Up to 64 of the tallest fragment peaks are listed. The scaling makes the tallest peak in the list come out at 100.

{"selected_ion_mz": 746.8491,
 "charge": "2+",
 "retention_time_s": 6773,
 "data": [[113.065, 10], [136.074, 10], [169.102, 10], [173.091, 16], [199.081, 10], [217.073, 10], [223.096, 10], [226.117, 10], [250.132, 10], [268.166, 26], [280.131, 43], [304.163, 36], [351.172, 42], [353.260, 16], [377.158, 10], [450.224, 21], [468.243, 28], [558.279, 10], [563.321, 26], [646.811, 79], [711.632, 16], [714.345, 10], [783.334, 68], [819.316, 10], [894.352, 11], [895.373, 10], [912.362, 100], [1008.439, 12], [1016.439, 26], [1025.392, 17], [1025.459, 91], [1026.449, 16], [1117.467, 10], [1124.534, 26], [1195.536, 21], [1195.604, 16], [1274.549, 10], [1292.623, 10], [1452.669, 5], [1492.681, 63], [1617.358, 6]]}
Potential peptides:
1) EAPAVIESNYDER	99%
Formula: C63H97N17O25; Mass error: -0.3 ppm; Share of listed intensity explained: 65%; Backbone bonds with an ion: 7 of 12; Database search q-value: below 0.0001; Observed mass: 1491.684 Da; Order not fixed by the main ion series: E1-A2, S8-D11, E12-R13
Peak labels:
136.074 Imm-Y
173.091 a2
268.166 int(PAV)
280.131 b3-H2O
304.163 y2
351.172 b4-H2O
468.243 b5
563.321 b6-H2O
646.811 y11²⁺
783.334 y6
894.352 y7-H2O
912.362 y7
1008.439 y8-NH3
1025.459 y8
1124.534 y9
1195.536 y10
1292.623 y11

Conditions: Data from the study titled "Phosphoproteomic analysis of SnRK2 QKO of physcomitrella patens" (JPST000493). Proteins were subjected to digestion with trypsin. The instrument used was TripleTOF 5600.